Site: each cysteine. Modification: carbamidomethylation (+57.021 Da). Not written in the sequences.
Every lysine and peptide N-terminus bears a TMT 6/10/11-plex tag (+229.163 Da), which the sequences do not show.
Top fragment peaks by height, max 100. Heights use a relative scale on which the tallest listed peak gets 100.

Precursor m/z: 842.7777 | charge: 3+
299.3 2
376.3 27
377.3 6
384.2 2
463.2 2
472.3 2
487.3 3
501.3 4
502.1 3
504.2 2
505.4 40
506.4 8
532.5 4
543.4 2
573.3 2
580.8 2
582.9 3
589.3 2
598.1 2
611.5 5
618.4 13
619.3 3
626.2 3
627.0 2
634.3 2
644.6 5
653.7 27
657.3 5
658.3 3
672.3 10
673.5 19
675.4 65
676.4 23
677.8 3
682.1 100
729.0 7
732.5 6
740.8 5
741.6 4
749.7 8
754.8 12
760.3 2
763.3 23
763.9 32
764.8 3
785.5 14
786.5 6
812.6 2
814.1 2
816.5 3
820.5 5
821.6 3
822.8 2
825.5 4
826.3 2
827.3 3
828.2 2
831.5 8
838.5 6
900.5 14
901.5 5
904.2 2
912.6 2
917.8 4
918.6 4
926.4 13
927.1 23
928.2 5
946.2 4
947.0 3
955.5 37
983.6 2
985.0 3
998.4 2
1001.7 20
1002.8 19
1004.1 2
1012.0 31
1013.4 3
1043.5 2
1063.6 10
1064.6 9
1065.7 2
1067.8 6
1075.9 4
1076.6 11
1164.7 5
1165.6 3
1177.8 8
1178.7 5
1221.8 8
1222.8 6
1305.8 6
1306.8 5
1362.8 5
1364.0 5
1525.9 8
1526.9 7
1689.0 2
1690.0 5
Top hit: ELTVLDYNQGYYYGLEK
Certainty: near certain, 99%
Modifications: only the fixed ones
Backbone bonds with an ion: 14 of 16
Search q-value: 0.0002
From protein: La-related protein 1 (PAPYR_2051, A0ABQ8UXJ6)
Location: 1224-1240
Organism: Paratrimastix pyriformis
Explained peaks: y1 (376.3), y2 (505.4), y3 (618.4), y5 (838.5), y6 (1001.7), y6²⁺ (501.3), y7 (1164.7), y7²⁺ (582.9), y8²⁺ (611.5), y10²⁺ (732.5), y11²⁺ (814.1), b2 (472.3), b4 (672.3), b5 (785.5), b6 (900.5), b7 (1063.6), b8 (1177.8), b8²⁺ (589.3), b9 (1305.8), b9²⁺ (653.7), b10 (1362.8), b10²⁺ (682.1), b11 (1525.9), b11²⁺ (763.3), b13²⁺ (926.4), b15²⁺ (1012.0), y5-H2O (820.5), y4 or y9²⁺ (675.4), b11-H2O²⁺ or b11-NH3²⁺ (754.8), y1 iso1 (377.3), y2 iso1 (506.4), y3 iso1 (619.3), b5 iso1 (786.5), b6 iso1 (901.5), b7 iso1 (1064.6), y7 iso1 (1165.6), b8 iso1 (1178.7), b9 iso1 (1306.8), b10 iso1 (1364.0), b11 iso1 (1526.9)

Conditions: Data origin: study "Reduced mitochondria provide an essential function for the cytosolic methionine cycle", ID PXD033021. The sample derives from Paratrimastix pyriformis. The sample: material: cells; tmt channels: differential centrifugation subcellular fractions (LOPIT). The protease used was trypsin. For these measurements the instrument was Orbitrap Fusion and fragmentation was done by CID. Fragments were measured at unit resolution, so match them within 0.5 m/z.